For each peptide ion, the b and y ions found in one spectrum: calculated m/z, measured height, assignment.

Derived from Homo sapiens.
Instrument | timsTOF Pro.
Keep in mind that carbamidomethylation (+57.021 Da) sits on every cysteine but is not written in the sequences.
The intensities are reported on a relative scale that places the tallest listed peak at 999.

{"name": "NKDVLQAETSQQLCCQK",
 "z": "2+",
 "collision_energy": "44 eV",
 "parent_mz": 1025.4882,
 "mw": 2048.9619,
 "msms": {"457.24": [116, "b(4)"],"595.23": [463, "y(4)"],"698.38": [673, "b(6)"],"769.42": [579, "b(7)"],"836.38": [799, "y(6)"],"898.46": [725, "b(8)"],"999.51": [999, "b(9)"],"1051.47": [599, "y(8)"],"1152.51": [494, "y(9)"],"1352.59": [894, "y(11)"]}}

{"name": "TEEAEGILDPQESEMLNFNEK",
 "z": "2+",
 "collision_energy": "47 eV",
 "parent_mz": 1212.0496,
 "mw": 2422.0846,
 "msms": {"390.20": [903, "y(3)"],"617.24": [629, "b(6)"],"651.31": [466, "y(5)"],"730.33": [207, "b(7)"],"764.39": [370, "y(6)"],"843.41": [866, "b(8)"],"895.43": [925, "y(7)"],"958.44": [451, "b(9)"],"1024.48": [326, "y(8)"],"1111.51": [496, "y(9)"],"1183.55": [999, "b(11)"],"1368.61": [333, "y(11)"],"1465.66": [414, "y(12)"],"1580.69": [318, "y(13)"]}}

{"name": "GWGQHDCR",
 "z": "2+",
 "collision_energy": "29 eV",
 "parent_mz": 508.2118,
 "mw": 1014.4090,
 "msms": {"244.11": [661, "b(2)"],"335.15": [999, "y(2)"],"429.19": [488, "b(4)"],"450.18": [897, "y(3)"],"587.24": [763, "y(4)"],"681.27": [440, "b(6)"],"715.29": [448, "y(5)"],"772.32": [535, "y(6)"]}}